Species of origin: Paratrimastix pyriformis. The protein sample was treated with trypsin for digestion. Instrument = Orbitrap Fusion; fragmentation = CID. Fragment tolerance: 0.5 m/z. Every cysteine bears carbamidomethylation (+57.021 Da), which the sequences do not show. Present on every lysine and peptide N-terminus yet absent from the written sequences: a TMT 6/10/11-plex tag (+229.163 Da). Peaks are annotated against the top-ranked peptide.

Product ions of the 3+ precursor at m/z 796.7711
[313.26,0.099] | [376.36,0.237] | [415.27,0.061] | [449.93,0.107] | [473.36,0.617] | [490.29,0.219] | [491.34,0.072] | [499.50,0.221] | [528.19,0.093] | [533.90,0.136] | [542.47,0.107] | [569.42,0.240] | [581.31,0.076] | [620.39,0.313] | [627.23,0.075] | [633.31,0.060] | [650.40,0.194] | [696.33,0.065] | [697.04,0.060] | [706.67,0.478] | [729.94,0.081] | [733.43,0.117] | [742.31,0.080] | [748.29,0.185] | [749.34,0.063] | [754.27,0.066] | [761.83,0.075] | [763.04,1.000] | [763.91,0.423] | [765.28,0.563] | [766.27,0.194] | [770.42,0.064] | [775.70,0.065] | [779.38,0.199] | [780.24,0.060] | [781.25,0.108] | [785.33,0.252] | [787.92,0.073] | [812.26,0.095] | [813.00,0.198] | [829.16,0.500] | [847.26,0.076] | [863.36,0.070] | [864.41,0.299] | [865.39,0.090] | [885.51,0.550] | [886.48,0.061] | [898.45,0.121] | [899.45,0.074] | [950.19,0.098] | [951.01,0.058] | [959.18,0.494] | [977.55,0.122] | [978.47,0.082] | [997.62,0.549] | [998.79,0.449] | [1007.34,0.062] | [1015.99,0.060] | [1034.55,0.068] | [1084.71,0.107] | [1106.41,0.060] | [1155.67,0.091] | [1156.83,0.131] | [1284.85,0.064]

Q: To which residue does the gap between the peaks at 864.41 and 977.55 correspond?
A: The gap amounts to 113.14; the matching residue is leucine or isoleucine (L/I) at residue mass 113.08.

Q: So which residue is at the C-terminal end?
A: K, that is, lysine.

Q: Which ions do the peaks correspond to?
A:
y1 +K 376.36
y2 +N 490.29
y3 +C 650.40
y4 +D 765.28
y5 +V 864.41
y6 +L 977.55
y10(2+) 696.33
y16(2+) 1015.99
b4 542.47
b6 +NE 785.33
b7 +L 898.45
b7(2+) 449.93
b8 +V 997.62
b8(2+) 499.50
b9 +S 1084.71
b10 +A 1155.67
b12(2+) +QQ 706.67
b13(2+) +L 763.04
b14(2+) +V 812.26
b16(2+) +DC 950.19
y4-NH3 748.29
b9-H2O(2+) 533.90
b10-H2O(2+) 569.42
y2 iso1 491.34
y4-NH3 iso1 749.34
y4 iso1 766.27
y5 iso1 865.39
b7 iso1 899.45
y6 iso1 978.47

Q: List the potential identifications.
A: AGLANELVSAQQLVDCNK, high

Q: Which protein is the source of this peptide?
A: Cathepsin B2 cysteine protease (PAPYR_7845, A0ABQ8UC18), residues 115 to 132.